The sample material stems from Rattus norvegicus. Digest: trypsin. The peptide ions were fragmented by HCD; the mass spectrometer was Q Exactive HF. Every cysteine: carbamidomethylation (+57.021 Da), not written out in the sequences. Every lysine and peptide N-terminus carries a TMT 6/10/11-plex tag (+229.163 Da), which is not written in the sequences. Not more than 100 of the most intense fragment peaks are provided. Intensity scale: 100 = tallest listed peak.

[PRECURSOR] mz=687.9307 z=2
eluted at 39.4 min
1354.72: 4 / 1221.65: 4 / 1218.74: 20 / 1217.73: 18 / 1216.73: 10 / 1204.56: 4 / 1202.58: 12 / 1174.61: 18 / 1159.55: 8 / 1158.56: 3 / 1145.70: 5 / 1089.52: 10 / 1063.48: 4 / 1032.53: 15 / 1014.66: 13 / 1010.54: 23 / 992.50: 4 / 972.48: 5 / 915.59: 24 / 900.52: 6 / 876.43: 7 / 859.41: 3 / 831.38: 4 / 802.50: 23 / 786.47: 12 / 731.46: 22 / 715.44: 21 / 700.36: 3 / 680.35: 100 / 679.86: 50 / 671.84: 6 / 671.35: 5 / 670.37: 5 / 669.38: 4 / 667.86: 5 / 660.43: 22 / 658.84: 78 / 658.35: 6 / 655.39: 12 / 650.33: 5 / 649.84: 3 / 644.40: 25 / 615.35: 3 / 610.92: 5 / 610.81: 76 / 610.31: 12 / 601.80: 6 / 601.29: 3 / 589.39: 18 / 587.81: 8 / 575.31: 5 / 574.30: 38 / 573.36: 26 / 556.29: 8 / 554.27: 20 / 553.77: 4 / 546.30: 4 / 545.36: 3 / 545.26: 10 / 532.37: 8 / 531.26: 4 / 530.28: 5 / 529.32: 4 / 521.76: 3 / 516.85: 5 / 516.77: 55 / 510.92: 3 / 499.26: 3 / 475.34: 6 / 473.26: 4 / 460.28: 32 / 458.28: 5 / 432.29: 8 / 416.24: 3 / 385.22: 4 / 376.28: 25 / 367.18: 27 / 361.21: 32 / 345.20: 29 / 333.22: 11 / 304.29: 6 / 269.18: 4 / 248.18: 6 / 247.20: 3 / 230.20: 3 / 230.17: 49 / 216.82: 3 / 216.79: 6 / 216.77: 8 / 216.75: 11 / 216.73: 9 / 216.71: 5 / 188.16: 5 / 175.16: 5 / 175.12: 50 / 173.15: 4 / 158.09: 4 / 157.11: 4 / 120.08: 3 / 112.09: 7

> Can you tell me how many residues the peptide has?
Number of residues: 10.

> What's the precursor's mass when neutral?
1373.847 Da, the result of (m/z minus 1.00728) times 2.

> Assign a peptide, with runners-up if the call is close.
1. MVLAAAGGVK - 0.99

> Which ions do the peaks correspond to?
tag ion at 230.17; b1 at 361.21; b2 at 460.28; b3 at 573.36; y1 at 376.28; b4 at 644.40; y8 at 915.59; y7 at 802.50; y6 at 731.46; y5 at 660.43; b5 at 715.44; y4 at 589.39; y9 at 1014.66; b6 at 786.47; a1 at 333.22; a2 at 432.29; y3 at 532.37; b8 at 900.52; y2 at 475.34